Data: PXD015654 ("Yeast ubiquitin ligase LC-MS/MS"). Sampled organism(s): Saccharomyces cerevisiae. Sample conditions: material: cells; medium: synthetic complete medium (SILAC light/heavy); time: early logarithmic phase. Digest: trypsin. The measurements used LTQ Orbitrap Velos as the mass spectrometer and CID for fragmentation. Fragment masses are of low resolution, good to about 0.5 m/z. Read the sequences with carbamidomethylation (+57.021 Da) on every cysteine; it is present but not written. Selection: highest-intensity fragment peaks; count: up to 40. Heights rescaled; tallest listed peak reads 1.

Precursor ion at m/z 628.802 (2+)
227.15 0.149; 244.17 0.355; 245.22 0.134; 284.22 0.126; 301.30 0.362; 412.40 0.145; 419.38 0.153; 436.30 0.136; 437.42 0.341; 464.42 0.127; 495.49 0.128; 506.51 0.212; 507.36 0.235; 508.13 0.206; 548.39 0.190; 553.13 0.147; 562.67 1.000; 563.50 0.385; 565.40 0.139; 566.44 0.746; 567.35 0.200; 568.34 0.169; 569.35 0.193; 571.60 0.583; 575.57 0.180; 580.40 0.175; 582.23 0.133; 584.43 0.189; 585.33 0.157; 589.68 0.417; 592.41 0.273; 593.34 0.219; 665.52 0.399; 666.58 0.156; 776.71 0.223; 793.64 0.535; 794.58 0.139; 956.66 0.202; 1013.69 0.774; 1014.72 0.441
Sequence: DQGYQVEFHK(+6), probability 0.99
Mods: a heavy SILAC label on K10; Chemical formula: C50[13C]6H79N15O18; Monoisotopic mass: 1255.5929 Da; Bond coverage: 8 of 9; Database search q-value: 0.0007; From protein: D-3-phosphoglycerate dehydrogenase 2 (SER33, P40510); Position in protein: 77-86; Taxon: Saccharomyces cerevisiae; Measured neutral mass: 1255.589 Da; Residues the ladder does not order: F8-H9
Peaks accounted for: 1013.69 y8; 566.44 y4; 571.60 y9^2; 793.64 y6; 1014.72 y8 13C; 665.52 y5; 301.30 b3; 244.17 b2; 437.42 y3; 592.41 b5; 507.36 y8^2; 956.66 y7; 567.35 y4 13C; 548.39 y4-H2O; 666.58 y5 13C; 419.38 y3-H2O; 227.15 b2-NH3; 553.13 b9^2; 794.58 y6 13C; 436.30 a4; 464.42 b4; 284.22 b3-NH3